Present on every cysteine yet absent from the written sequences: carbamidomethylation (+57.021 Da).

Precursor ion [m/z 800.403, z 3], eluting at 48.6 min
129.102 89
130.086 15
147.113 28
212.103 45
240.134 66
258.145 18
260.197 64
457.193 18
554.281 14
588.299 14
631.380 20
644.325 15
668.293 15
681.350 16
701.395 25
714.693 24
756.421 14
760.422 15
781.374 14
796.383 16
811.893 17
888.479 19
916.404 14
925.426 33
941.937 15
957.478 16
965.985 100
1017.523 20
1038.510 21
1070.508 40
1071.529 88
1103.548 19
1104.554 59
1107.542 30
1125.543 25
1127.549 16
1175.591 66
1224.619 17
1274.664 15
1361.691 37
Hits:
1. KEPNPTEEISVASEQEKQDIK (confidence 0.99)
Modified residues: none; Calculated monoisotopic mass: 2398.1864 Da; Bond coverage: 14 of 20; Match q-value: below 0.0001; Protein match: Sec-independent protein translocase protein TATA, chloroplastic (KIW84_063943, A0A9D5AAD6); Location: 109-129; Organism: Pisum sativum; Order taken from the database: K1-E2, P3-N4, P5-E7, K17-D19
Ions assigned: y1-H2O+ at 129.10; y1-NH3+ at 130.09; y1+ at 147.11; internal-PN at 212.10; b2-H2O+ at 240.13; b2+ at 258.15; y2+ at 260.20; internal-PTEE at 457.19; y10++ at 588.30; y5+ at 631.38; internal-PNPTEE at 668.29; y12++ at 681.35; y19+++ at 714.69; y6+ at 760.42; b7+ at 796.38; y7+ at 888.48; b8+ at 925.43; y17-NH3++ at 957.48; y17++ at 965.99; y8+ at 1017.52; b9+ at 1038.51; b19++ at 1070.51; y19++ at 1071.53; y9+ at 1104.55; b10-H2O+ at 1107.54; b10+ at 1125.54; y20-NH3++ at 1127.55; y10+ at 1175.59; b11+ at 1224.62; y11+ at 1274.66; y12+ at 1361.69

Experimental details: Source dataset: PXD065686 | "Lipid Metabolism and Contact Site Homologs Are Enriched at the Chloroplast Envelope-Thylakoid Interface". Sample species: Lathyrus oleraceus. Experimental condition: material: chloroplast membrane fraction; extract: sucrose gradient membrane fraction, in-gel tryptic digest. Proteins were proteolysed with trypsin. The spectra were recorded on Orbitrap Eclipse.